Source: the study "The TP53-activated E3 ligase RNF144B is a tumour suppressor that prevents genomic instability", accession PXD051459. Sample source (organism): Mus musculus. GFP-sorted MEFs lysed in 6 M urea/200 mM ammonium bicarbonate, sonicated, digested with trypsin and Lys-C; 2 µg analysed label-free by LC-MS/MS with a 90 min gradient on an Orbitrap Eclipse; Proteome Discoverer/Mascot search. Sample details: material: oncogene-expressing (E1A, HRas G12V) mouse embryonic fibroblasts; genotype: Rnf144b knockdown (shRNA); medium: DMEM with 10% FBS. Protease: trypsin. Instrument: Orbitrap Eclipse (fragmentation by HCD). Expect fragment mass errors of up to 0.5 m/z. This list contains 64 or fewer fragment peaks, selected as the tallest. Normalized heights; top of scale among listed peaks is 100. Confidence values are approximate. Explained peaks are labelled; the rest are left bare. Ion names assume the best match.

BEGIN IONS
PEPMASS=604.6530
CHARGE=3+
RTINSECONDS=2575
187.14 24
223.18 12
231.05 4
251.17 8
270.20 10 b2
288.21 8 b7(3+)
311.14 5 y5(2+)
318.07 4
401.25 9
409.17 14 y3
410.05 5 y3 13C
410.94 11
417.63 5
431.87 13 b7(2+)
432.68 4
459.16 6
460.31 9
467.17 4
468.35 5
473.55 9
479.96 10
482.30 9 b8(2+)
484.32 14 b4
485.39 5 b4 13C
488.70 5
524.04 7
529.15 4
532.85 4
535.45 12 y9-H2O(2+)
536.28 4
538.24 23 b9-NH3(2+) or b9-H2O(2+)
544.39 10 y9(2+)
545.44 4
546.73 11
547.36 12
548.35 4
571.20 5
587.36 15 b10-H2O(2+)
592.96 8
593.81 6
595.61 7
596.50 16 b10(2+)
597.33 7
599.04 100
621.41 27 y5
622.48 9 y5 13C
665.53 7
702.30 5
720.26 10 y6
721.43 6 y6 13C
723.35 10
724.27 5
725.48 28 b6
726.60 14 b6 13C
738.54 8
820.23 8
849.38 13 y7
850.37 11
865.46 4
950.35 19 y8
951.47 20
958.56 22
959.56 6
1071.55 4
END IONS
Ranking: {"RIVDLQHTEVPDAYR": 0.99}
Modifications: none
Calculated monoisotopic mass: 1810.9326 Da
Precursor mass error: +2.5 ppm
Intensity explained: 41%
Organism: Mus musculus
Stretches of unproven order: R1-I2, V3-D4, L5-Q6, P11-D12, A13-R15